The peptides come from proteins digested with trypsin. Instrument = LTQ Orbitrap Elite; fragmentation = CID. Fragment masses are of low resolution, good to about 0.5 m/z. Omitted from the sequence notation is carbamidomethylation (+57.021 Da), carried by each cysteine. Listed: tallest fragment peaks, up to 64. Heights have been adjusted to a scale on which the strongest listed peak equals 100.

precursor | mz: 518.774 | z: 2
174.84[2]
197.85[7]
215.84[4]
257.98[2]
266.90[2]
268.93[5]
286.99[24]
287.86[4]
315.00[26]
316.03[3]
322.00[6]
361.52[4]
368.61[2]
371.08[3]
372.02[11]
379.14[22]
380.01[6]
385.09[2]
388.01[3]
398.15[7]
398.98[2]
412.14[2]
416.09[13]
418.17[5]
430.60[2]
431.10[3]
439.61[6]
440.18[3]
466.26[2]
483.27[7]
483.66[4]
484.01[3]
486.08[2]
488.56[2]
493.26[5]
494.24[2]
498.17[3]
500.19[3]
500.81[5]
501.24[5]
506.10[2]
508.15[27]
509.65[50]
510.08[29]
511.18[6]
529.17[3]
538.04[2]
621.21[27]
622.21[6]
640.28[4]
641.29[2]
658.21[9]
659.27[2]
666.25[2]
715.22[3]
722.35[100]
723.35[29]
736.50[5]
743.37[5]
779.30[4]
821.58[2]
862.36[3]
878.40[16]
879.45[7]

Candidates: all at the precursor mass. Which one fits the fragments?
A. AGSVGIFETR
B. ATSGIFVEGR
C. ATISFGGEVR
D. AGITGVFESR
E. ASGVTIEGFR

Candidate E: ASGVTIEGFR.

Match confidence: very strong, 99%
Fragment annotation: {"y6": 722.35, "prec-H2O^2": 509.65, "y6 isotope": 723.35, "y4": 508.15, "y5": 621.21, "b4": 315.00, "a4": 286.99, "y3": 379.14, "y8": 878.40, "b5": 416.09, "b7": 658.21, "y8 isotope": 879.45, "b5-H2O": 398.15, "y3 isotope": 380.01, "y5 isotope": 622.21, "y2": 322.00, "a6": 501.24, "b7-H2O": 640.28, "b6": 529.17, "b8": 715.22, "b9": 862.36, "b7 isotope": 659.27, "b5-H2O isotope": 398.98, "b7-H2O isotope": 641.29}